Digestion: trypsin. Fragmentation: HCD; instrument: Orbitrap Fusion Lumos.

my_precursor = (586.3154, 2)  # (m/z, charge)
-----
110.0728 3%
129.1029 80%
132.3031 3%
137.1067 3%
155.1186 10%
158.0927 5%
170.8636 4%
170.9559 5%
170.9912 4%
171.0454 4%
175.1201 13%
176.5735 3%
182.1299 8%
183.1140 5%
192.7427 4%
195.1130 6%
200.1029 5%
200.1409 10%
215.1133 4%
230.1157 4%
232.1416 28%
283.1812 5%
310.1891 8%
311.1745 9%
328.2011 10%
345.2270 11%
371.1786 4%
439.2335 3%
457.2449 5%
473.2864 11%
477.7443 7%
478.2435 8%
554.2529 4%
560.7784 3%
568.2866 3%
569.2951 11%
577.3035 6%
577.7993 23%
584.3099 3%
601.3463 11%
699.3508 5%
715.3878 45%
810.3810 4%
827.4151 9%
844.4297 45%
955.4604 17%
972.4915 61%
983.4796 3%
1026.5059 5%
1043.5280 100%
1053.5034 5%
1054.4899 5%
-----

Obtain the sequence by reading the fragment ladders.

The neutral mass calculated from the precursor m/z 586.3154 and charge 2+ is 1170.616 Da.

y series, reading in from the C-terminus, initial value water plus a proton (19.018):
y1 175.1201: +156.1023 = R
y2 232.1416: +57.0215 = G
y3 345.2270: +113.0854 = L/I
y4 473.2864: +128.0594 = Q
y5 601.3463: +128.0599 = Q
y6 715.3878: +114.0415 = N
y7 844.4297: +129.0419 = E
y8 972.4915: +128.0618 = Q
y9 1043.5280: +71.0365 = A
From: last y ion; to: whole peptide (MH+); difference: 128.10 = K

In the b series, reading runs from the N-terminus and begins at a proton (1.007):
b2 200.1409: +199.1336 = a gap that may be A + K (this step gives no order)
b3 328.2011: +128.0602 = Q
b4 457.2449: +129.0438 = E
b6 699.3508: +242.1059 = a gap that may be N + Q (this step gives no order)
b7 827.4151: +128.0643 = Q
Step from the final b ion to the whole peptide (MH+ - H2O): 326.20 = unidentified residues

Peptide matched to the spectrum: KAQENQQIGR, computed mass 1170.611 Da. Telling L from I takes more than these masses.

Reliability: 0.99
Fragment ions: 158.0927: y1-NH3; 175.1201: y1; 182.1299: b2-H2O; 183.1140: b2-NH3; 200.1029: AQ internal; 200.1409: b2; 215.1133: y2-NH3; 232.1416: y2; 310.1891: b3-H2O; 311.1745: b3-NH3; 328.2011: b3; 345.2270: y3; 439.2335: b4-H2O; 457.2449: b4; 473.2864: y4; 477.7443: y8-H2O++; 478.2435: y8-NH3++; 554.2529: b5-NH3; 577.3035: parent-H2O++; 577.7993: parent-NH3++; 601.3463: y5; 699.3508: b6; 715.3878: y6; 810.3810: b7-NH3; 827.4151: b7; 844.4297: y7; 955.4604: y8-NH3; 972.4915: y8; 1026.5059: y9-NH3; 1043.5280: y9